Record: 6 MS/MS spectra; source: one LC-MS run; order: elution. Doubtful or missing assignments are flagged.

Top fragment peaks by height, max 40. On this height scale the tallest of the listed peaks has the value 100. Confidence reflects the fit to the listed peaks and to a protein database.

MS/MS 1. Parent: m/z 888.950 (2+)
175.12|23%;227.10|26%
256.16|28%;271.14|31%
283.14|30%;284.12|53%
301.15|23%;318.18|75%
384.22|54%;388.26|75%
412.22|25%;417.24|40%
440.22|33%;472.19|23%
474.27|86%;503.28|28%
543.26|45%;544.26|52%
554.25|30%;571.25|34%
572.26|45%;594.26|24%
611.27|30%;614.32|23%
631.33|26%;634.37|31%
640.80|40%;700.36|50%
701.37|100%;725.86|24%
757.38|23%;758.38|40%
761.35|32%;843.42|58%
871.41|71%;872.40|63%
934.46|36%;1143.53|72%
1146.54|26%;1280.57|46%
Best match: AAIAGLHGENPDQN[Deamidated]AGIK
ID confidence: 98%
Not ruled out: none
Peak assignments:
y4 388.26
y5 503.28
y6 631.33
y8 843.42
y11 1143.53
y11++ 572.26
y12 1280.57
y12++ 640.80
y14++ 725.86
b3 256.16
b5 384.22
b7 634.37
b10 934.46
b12 1146.54
y6-NH3 614.32

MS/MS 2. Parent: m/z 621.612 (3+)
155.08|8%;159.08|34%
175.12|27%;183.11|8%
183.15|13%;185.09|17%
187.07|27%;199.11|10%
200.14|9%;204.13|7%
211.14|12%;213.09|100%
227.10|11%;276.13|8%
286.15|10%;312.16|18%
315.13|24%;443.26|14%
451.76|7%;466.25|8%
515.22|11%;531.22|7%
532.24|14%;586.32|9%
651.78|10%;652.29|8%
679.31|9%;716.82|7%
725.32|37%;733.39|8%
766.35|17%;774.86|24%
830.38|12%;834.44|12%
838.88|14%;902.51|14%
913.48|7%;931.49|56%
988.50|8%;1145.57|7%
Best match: GEQVFQIGSESFNNER, carrying a sodium ion in place of a proton (+21.982 Da) at an undetermined site
ID confidence: 90%
Not ruled out: none
Peak assignments:
y1 175.12
y4 532.24
y5 679.31
y6 766.35
y9++ 531.22
y12++ 725.32
y13++ 774.86
y14++ 838.88
b2 187.07
b3 315.13
y2-H2O 286.15
y4-NH3 515.22
y14-NH3++ 830.38
a2 159.08
internal FQ 276.13

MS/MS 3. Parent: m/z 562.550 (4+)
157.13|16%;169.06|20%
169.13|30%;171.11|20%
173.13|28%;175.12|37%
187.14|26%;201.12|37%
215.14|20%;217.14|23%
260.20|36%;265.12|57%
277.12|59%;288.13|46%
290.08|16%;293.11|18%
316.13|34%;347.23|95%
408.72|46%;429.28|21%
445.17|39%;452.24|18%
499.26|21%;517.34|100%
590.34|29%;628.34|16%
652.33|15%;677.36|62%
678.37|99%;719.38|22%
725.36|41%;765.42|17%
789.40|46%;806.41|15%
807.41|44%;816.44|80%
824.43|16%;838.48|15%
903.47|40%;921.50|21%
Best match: YESGVLRDPITISPEMK[Carbamidomethyl]VR
ID confidence: 35%
Not ruled out: none
Peak assignments:
y1 175.12
y4 590.34
y5 719.38
y6 816.44
y6++ 408.72
y7 903.47
y7++ 452.24
b2 293.11
a2 265.12

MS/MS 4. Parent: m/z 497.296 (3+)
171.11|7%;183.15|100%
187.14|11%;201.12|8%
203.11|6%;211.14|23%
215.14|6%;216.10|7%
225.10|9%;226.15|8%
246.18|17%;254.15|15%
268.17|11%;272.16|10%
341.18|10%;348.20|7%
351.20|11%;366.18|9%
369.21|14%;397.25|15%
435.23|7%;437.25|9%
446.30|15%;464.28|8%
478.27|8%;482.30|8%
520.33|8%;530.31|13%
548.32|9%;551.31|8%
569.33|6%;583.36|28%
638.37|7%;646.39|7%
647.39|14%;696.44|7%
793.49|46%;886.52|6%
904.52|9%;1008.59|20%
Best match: PLGTLSQPIHSLVK
ID confidence: 99%
Not ruled out: none
Peak assignments:
y2 246.18
y4 446.30
y5 583.36
y6 696.44
y7 793.49
y7++ 397.25
y9 1008.59
b2 211.14
b3 268.17
b4 369.21
b5 482.30
b6 569.33
y4-NH3++ 215.14
y8-NH3 904.52
b4-H2O 351.20
b5-H2O 464.28
b6-H2O 551.31
a2 183.15
internal LG 171.11
internal LS 201.12
internal SQ 216.10
internal HS 225.10
internal LGT-H2O 254.15
internal LGT 272.16
internal PIH 348.20
internal PIHS 435.23
internal HSLV 437.25
internal PIHSL 548.32

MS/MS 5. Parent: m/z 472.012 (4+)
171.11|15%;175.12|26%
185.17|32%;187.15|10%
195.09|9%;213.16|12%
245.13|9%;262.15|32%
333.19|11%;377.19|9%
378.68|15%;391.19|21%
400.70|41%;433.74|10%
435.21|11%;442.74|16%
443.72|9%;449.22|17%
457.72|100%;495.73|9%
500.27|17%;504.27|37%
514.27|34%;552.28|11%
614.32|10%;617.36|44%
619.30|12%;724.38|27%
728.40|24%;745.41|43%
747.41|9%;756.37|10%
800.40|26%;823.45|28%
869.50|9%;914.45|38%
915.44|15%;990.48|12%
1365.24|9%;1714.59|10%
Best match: RK[Carbamidomethyl]GNTGENLLQLLESR
ID confidence: 55%
Not ruled out: [Carbamidomethyl]-RKGNTGENLLQLLESR (15%)
The doubt is over which residue is modified.
Peak assignments, taking the likeliest candidate:
y1 175.12
y2 262.15
y3 391.19
y4 504.27
y5 617.36
y6 745.41
b7 800.40
b7++ 400.70
b8 914.45
b8++ 457.72
b9++ 514.27
y2-NH3 245.13
y6-NH3 728.40

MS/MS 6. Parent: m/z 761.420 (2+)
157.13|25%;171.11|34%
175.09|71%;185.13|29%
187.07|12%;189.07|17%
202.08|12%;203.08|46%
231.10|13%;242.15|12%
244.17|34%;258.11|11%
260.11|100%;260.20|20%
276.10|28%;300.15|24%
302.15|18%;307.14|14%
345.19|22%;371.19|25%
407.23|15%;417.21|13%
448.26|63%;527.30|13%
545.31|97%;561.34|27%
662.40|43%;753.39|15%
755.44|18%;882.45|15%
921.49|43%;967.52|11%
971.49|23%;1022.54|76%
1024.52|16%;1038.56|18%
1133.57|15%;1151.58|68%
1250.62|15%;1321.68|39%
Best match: LAEGIATIGAAFYPK
ID confidence: 90%
Not ruled out: none
Peak assignments:
y2 244.17
y3 407.23
y7 753.39
y9 967.52
y10 1038.56
b2 185.13
b4 371.19
a2 157.13

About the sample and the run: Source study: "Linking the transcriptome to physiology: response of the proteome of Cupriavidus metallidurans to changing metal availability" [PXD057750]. The sample derives from Cupriavidus metallidurans CH34. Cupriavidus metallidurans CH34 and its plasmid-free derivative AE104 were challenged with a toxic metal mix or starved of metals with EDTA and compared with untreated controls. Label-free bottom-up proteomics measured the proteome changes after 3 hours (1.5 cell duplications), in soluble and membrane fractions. Sample details: medium: Tris-buffered mineral salt medium with sodium gluconate. The proteins underwent trypsin digestion. Note that the data were acquired on Orbitrap Exploris 480 with HCD fragmentation.